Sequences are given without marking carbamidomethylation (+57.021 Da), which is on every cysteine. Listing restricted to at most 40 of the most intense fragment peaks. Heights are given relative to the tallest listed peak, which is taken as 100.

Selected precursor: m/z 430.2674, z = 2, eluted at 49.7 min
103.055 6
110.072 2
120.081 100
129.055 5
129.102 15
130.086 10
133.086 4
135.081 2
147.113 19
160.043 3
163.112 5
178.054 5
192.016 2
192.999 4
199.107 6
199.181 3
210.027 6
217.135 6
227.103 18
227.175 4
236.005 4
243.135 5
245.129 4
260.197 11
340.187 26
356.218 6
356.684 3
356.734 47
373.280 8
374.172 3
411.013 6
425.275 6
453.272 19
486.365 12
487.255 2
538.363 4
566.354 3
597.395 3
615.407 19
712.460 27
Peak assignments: immonium F 120.081, y(6)++ 356.734, y(6) 712.460, PEI internal 340.187, y(5) 615.407, PEII internal 453.272, y(1) 147.113, PE internal 227.103, y(1)-H2O 129.102, y(4) 486.365, y(2) 260.197, y(1)-NH3 130.086, y(3) 373.280, PE-CO internal 199.107, a(2) 217.135, EII internal 356.218, EI internal 243.135, II internal 227.175, b(2) 245.129, II-CO internal 199.181, PEIIL internal 566.354, b(3) 374.172, y(5)-H2O 597.395, b(4) 487.255
Putative IDs:
1) FPEIILK (0.99)
Molecular formula: C43H70N8O10
Monoisotopic mass: 858.5215 Da
Precursor mass error: -1.4 ppm
Share of listed intensity explained: 85%
Backbone bonds with an ion: 6 of 6
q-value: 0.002
Measured neutral mass: 858.520 Da
Order not fixed by the main ion series: none

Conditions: The enzyme used for digestion was trypsin. Acquired on Q Exactive with HCD.